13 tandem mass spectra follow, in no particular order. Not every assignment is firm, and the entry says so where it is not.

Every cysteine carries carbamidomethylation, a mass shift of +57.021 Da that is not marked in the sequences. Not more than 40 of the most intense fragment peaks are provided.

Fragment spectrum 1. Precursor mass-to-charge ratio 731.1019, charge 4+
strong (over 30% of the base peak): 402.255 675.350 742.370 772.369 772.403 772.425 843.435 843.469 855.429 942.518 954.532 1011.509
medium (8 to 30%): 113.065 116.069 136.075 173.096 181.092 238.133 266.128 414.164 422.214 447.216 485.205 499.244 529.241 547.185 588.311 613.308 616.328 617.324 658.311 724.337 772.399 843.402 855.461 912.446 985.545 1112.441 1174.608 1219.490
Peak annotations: {"y6": 588.31, "y7 +S": 675.35, "y8 +P": 772.40, "y9 +A": 843.44, "y9²⁺": 422.21, "y10 +V": 942.52, "b3 +GAH": 266.13, "b6 +IYA": 613.31, "b8 +EI": 855.43, "b10 +VG": 1011.51, "b11 +Y": 1174.61, "y7-NH3": 658.31, "b7-H2O": 724.34, "a3": 238.13, "immonium Y": 136.08}
Peptide call: GAHIYAEIVGYGATSDGADMVAPSGEGAVR
Match confidence: 90%
Chemical formula: C125H193N35O44S; Matched intensity: 41%

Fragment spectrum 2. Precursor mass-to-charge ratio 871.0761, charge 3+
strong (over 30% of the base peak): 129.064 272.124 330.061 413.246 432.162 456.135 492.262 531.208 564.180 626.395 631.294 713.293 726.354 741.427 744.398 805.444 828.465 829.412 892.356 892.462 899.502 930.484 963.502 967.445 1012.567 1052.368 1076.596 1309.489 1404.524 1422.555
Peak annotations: {"y4": 492.26, "y7 +DVV": 805.44, "y8 +S": 892.46, "y9 +A": 963.50, "y10 +L": 1076.60, "b3 +AEA": 272.12, "b12": 1309.49, "b13 +I": 1422.56, "y7-CH4SO": 741.43, "y8-CH4SO": 828.47, "y9-CH4SO": 899.50, "b13-H2O": 1404.52}
Peptide call: AEAVCSQDAM[Oxidation]DDIILASDVVM[Oxidation]VAR
Match confidence: 90%
Chemical formula: C106H179N29O41S3; Matched intensity: 52%

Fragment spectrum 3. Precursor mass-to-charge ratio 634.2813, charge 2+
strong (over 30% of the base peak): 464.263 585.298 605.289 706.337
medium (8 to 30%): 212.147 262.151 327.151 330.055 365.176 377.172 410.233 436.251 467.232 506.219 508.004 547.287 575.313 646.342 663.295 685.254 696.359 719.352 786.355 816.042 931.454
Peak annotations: {"y2 +SR": 262.15, "y4 +ED": 506.22, "y5 +V": 605.29, "y6 +T": 706.34, "p-H3PO4²⁺": 585.30}
Peptide call: [Gln->pyro-Glu]-QLAS[Phospho]VTVEDSR
Match confidence: 99%
Chemical formula: C49H83N14O23P; Matched intensity: 40%

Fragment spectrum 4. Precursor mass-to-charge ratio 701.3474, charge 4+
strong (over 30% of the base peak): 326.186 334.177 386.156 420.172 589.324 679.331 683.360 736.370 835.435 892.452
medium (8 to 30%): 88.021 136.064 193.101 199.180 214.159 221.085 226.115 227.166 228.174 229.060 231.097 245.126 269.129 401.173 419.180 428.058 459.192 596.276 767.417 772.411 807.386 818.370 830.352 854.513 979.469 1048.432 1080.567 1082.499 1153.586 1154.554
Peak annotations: {"y6": 679.33, "y7 +G": 736.37, "y8 +V": 835.44, "y11 +MST": 1154.55, "b3 +GYL": 334.18, "a2": 193.10}
Peptide call: GYLMSGDLVIVTQGDVMSTVGSTNTTR
Match confidence: 60%

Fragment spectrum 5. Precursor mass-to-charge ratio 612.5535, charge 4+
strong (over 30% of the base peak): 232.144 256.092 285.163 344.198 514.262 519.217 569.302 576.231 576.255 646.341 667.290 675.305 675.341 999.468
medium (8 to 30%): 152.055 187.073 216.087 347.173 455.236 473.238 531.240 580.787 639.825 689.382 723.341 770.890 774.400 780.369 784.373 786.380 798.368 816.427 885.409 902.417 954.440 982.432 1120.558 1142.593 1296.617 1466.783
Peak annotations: {"y6": 667.29, "y7 +I": 780.37, "b8": 885.41, "b9 +N": 999.47, "b12 +PVT": 1296.62, "y4-H3PO4": 344.20, "y6-H3PO4": 569.30, "b9-NH3": 982.43, "b12-H2O²⁺": 639.83}
Peptide call: SQTVHFQGNPVTVANSIPQAGS[Phospho]K
Match confidence: 90%
Chemical formula: C102H164N31O37P; Matched intensity: 29%

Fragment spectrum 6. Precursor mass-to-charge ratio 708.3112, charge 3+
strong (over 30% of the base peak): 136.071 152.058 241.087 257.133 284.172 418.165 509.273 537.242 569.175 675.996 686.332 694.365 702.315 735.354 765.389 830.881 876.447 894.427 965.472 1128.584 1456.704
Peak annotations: {"y2 +HK": 284.17, "y4 +PQ": 509.27, "y6 +GQ": 694.37, "y7 +A": 765.39, "y8 +E": 894.43, "y9 +A": 965.47, "y13": 1456.70, "y8-H2O": 876.45, "p-H2O³⁺": 702.32}
Peptide call: GSQQS[Phospho]VEQAYAEAGQPQHK
Match confidence: 60%
Not ruled out: GS[Phospho]QQSVEQAYAEAGQPQHK, 25%
The fragments leave the site open.

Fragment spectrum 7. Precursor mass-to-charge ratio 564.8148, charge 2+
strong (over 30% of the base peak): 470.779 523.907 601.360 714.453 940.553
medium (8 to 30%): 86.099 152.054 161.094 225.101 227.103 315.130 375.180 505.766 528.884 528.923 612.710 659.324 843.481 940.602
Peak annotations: {"y5": 601.36, "y6 +L": 714.45, "y7 +E": 843.48, "y8 +P": 940.55, "y8²⁺": 470.78, "a2": 161.09, "PE internal": 227.10, "immonium L/I": 86.10}
Peptide call: TSPELAELLR
Match confidence: 90%
Chemical formula: C49H85N13O17; Matched intensity: 61%

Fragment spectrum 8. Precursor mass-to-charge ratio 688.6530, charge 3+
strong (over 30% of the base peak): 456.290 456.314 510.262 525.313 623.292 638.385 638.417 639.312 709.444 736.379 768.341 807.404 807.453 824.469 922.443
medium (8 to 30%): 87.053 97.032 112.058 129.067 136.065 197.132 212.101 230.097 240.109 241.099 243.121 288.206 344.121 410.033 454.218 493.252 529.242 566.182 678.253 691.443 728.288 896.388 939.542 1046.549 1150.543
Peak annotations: {"y2 +IR": 288.21, "y4 +PA": 456.29, "y5 +S[Phospho]": 623.29, "y6 +L": 736.38, "y7 +A": 807.40, "y8 +D": 922.44, "y10 +NN": 1150.54, "y5-H3PO4": 525.31, "y7-H3PO4": 709.44, "y8-H3PO4": 824.47, "b5-H2O": 510.26, "b6-H2O": 639.31, "b7-H2O": 768.34, "NND internal": 344.12}
Peptide call: QQASLEEQNNDALS[Phospho]PAIR
Match confidence: 90%
Chemical formula: C81H135N26O35P; Matched intensity: 54%

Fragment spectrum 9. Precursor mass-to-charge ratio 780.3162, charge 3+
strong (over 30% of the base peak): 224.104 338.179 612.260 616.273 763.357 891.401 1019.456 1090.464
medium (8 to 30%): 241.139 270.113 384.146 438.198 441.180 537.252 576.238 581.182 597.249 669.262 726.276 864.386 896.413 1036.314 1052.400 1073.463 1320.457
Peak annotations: {"y2 +YR": 338.18, "y4 +YD": 616.27, "y6 +QF": 891.40, "y7 +Q": 1019.46, "b5": 581.18, "y8-NH3": 1073.46, "b3-H3PO4": 224.10, "b7-H3PO4": 669.26, "b11-H3PO4": 1052.40}
Peptide call: S[Phospho]GPCVEGGPDNVAQQFYDYR
Match confidence: 90%
Chemical formula: C97H140N27O37PS; Matched intensity: 54%

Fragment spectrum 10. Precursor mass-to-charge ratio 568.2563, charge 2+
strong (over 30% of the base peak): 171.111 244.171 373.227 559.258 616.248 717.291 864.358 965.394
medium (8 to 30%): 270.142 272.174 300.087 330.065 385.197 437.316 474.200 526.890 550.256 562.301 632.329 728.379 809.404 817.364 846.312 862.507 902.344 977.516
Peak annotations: {"y4": 616.25, "y5 +T": 717.29, "y6 +F": 864.36, "y7 +T": 965.39, "b2 +GL": 171.11, "y7-H2O²⁺": 474.20, "p-H2O²⁺": 559.26}
Peptide call: GLTFTY[Phospho]EPK
Match confidence: 99%
Chemical formula: C50H75N10O18P; Matched intensity: 48%

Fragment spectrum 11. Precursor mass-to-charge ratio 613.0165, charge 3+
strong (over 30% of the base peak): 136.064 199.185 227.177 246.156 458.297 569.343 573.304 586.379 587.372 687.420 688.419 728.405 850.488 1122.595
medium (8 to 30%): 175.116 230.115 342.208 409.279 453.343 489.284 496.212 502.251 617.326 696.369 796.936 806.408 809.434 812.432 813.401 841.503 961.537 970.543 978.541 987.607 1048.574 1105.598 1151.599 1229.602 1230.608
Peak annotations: {"y1 +R": 175.12, "y2 +A": 246.16, "y5 +QLV": 586.38, "y6 +T": 687.42, "y7 +Y": 850.49, "y8 +Q": 978.54, "y10 +GS": 1122.60, "b2 +IL": 227.18, "b4 +IL": 453.34, "y5-NH3": 569.34, "y14-H2O²⁺": 796.94, "b9-NH3": 970.54}
Peptide call: ILILDFGSQYTQLVAR
Match confidence: 99%
Chemical formula: C85H137N21O24; Matched intensity: 38%

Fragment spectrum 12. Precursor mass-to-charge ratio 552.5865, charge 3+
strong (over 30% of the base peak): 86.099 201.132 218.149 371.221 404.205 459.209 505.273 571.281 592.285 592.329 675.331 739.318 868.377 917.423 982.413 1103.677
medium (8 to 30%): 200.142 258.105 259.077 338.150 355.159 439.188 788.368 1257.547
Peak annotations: {"y2 +AK": 218.15, "y6": 592.29, "y7 +M[Oxidation]": 739.32, "y8 +E": 868.38, "y9 +N": 982.41, "y12 +STS": 1257.55, "b8": 788.37, "b9 +E": 917.42, "y7-CH4SO": 675.33, "ADA internal": 258.11, "immonium L/I": 86.10}
Peptide call: IGDISTSNEM[Oxidation]STADAK
Match confidence: 90%
Chemical formula: C65H110N18O30S; Matched intensity: 50%

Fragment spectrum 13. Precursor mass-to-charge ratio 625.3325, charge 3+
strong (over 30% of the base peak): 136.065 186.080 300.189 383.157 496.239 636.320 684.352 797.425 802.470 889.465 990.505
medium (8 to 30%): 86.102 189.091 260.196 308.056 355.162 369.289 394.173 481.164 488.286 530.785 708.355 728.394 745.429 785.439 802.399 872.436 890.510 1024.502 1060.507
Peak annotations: {"y2 +IK": 260.20, "y7": 745.43, "y9 +SG": 889.47, "y10 +T": 990.51, "b7": 684.35, "b8 +I": 797.43, "y7-NH3": 728.39, "y9-NH3": 872.44, "y11-NH3": 1060.51, "b4-H2O": 383.16, "b5-H2O": 496.24}
Peptide call: EGDVLLGISTSGNSANVIK
Match confidence: 90%
Chemical formula: C79H136N22O30; Matched intensity: 46%

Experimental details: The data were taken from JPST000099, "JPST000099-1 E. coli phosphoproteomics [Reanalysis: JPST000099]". Taxonomy: Escherichia coli. The protease used was trypsin. Recorded on TripleTOF 5600.